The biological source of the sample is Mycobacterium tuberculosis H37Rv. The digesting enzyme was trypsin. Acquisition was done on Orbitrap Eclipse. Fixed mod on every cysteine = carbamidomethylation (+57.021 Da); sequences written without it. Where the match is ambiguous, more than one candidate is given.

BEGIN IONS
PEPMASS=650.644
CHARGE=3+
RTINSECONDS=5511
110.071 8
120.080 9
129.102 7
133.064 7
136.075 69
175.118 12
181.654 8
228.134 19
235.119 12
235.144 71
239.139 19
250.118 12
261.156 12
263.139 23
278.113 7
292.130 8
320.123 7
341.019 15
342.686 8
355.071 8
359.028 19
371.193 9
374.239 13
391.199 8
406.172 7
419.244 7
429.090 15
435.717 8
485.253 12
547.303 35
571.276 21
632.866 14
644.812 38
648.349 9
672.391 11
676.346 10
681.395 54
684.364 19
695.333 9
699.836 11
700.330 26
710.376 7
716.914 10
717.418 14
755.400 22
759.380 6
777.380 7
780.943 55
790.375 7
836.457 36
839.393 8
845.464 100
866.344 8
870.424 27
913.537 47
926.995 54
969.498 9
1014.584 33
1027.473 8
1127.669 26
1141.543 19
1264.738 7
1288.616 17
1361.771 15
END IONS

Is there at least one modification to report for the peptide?
Yes, list acetylation on the N-terminus.

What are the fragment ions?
{"y1 +R": 175.118, "y3 +MI": 419.244, "y5 +GA": 547.303, "y6 +H": 684.364, "y6++": 342.686, "y7 +A": 755.400, "y8 +D": 870.424, "y8++": 435.717, "y9 +V": 969.498, "y9++": 485.253, "y11 +GD": 1141.543, "y11++": 571.276, "y12 +F": 1288.616, "y12++": 644.812, "y14++ +YQ": 790.375, "b3 +(ac)-TIN": 371.193, "y13-H2O++": 699.836, "y13-NH3++": 700.330, "b2-H2O": 239.139, "int. FGD": 320.123, "int. INY": 391.199, "int. NYQ": 406.172, "immonium H": 110.071, "immonium F": 120.080, "immonium Y": 136.075}

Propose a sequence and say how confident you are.
(ac)-TINYQFGDVDAHGAMIR
Estimated confidence: 99%
Looks chimeric with: VYEGAAPHLTPVTLELGGK, 3+, precursor 651.35. Ions: y3 261.156, b2 263.139, y4 374.239, y7 717.418, y9 913.537, y10 1014.584, y11 1127.669, y12 1264.738